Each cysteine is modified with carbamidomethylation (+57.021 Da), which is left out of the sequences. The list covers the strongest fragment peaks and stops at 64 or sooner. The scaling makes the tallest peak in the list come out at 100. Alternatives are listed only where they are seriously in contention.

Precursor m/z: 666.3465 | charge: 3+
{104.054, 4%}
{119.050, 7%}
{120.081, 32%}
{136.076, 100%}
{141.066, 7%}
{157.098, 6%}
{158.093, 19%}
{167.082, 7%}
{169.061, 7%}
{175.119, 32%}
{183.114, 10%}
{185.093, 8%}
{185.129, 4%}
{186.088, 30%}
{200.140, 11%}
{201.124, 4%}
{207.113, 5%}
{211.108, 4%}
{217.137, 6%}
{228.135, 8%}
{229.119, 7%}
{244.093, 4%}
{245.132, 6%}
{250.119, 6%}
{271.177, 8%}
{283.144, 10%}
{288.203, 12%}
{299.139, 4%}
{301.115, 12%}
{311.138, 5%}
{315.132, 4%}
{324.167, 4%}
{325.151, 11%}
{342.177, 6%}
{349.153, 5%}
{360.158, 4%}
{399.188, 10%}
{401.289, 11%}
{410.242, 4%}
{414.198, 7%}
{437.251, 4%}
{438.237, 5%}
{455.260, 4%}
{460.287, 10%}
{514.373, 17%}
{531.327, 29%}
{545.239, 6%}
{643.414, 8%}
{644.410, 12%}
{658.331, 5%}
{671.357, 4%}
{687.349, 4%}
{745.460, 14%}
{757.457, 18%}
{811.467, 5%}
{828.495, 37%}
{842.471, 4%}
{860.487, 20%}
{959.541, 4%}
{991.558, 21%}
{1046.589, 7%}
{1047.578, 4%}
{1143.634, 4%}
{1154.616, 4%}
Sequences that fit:
1. NADLMLANYYANELLLR - 99%
Mods: none | Molecular formula: C89H141N23O27S | Backbone bonds with an ion: 13 of 16 | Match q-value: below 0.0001 | Protein: Curved DNA-binding protein (NCU00422, U9W548) | Taxon: Neurospora crassa | Measured neutral mass: 1996.018 Da | Stretches of unproven order: N1-A2, L6-N8
Fragment assignments: imm Y = 136.076; y7 = 828.495; y1 = 175.119; b2 = 186.088; y8 = 991.558; a2 = 158.093; y6 = 757.457; y4 = 514.373; y2 = 288.203; b3 = 301.115; y3 = 401.289; y2-NH3 = 271.177; y5 = 643.414; b2-NH3 = 169.061; b4 = 414.198; DL internal = 229.119; LM internal = 245.132; b5 = 545.239; LM-CO internal = 217.137; y7-NH3 = 811.467; ANY internal = 349.153; y9 = 1154.616; DLM internal = 360.158; NE internal = 244.093; imm M = 104.054; ANE internal = 315.132; LA internal = 185.129; DL-CO internal = 201.124

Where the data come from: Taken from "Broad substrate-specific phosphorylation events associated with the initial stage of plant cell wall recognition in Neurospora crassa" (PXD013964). Sample from Neurospora crassa. Sample details: strain: FGSC 2489; genotype: wild type; medium: Vogel's salts, pre-grown on 2% sucrose; treatment: cellobiose; dose: 0.5%; time: 2 minute. The peptides result from digestion with trypsin. Run on Q Exactive.